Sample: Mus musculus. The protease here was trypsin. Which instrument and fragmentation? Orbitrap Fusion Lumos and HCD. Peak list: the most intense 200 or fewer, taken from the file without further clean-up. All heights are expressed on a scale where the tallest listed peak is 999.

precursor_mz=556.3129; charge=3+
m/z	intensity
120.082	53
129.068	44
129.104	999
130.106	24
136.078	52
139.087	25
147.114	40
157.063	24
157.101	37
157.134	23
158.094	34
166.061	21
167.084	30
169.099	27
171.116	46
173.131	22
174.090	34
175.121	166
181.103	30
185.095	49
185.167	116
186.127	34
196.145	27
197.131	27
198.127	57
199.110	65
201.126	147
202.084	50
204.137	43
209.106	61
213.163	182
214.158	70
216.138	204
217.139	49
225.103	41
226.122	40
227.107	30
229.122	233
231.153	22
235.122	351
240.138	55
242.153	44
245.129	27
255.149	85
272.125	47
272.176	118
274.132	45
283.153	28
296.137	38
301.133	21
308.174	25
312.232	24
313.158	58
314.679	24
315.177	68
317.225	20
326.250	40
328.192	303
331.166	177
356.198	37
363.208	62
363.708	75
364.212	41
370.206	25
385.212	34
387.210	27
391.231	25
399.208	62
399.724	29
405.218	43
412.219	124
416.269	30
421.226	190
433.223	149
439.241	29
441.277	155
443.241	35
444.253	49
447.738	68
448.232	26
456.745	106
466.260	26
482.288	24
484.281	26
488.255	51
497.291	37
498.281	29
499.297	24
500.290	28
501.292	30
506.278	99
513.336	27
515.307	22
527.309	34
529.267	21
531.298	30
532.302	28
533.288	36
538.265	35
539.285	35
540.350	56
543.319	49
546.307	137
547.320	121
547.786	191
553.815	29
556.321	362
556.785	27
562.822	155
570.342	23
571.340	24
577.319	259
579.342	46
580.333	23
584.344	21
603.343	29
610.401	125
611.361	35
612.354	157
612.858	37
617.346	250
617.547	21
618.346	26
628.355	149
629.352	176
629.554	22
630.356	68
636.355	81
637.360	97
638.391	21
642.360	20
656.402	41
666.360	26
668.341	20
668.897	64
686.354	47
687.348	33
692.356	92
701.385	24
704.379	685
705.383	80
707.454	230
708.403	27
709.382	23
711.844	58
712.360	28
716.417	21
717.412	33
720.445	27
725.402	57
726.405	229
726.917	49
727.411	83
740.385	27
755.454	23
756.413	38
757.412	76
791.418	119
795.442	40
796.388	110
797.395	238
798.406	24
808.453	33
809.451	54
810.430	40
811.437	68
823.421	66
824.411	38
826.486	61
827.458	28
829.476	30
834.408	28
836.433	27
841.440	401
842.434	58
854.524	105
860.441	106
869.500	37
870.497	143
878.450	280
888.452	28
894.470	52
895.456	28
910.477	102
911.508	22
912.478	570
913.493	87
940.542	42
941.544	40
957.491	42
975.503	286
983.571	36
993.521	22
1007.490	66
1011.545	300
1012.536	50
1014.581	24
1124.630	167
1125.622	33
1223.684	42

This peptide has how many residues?
A total of 16 residues.

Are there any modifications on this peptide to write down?
None.

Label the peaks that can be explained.
175.121 y1+, 433.223 y4+, 546.307 y5+, 617.346 y6+, 704.379 y7+, 841.440 y8+, 421.226 y8++, 912.478 y9+, 456.745 y9++, 1011.545 y10+, 506.278 y10++, 1124.630 y11+, 562.822 y11++, 612.354 y12++, 668.897 y13++, 726.405 y14++, 527.309 y15+++, 216.138 b2+, 331.166 b3+, 444.253 b4+, 543.319 b5+, 656.402 b6+, 482.288 b9++, 158.094 y1-NH3+, 687.348 y7-NH3+, 823.421 y8-H2O+, 824.411 y8-NH3+, 412.219 y8-H2O++, 894.470 y9-H2O+, 895.456 y9-NH3+, 447.738 y9-H2O++, 448.232 y9-NH3++, 553.815 y11-H2O++, 603.343 y12-H2O++, 717.412 y14-H2O++, 198.127 b2-H2O+, 199.110 b2-NH3+, 313.158 b3-H2O+, 638.391 b6-H2O+, 556.321 prec+++, 242.153 internal ALG, 308.174 internal VAH, 312.232 internal VLV, 326.250 internal IVL, 328.192 internal DIV, 441.277 internal DIVL, 217.139 b2+ isotope, 612.858 y12++ isotope, 618.346 y6+ isotope, 705.383 y7+ isotope

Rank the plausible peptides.
SKDIVLVAHSALGSNR
Assignment confidence: firm, 99%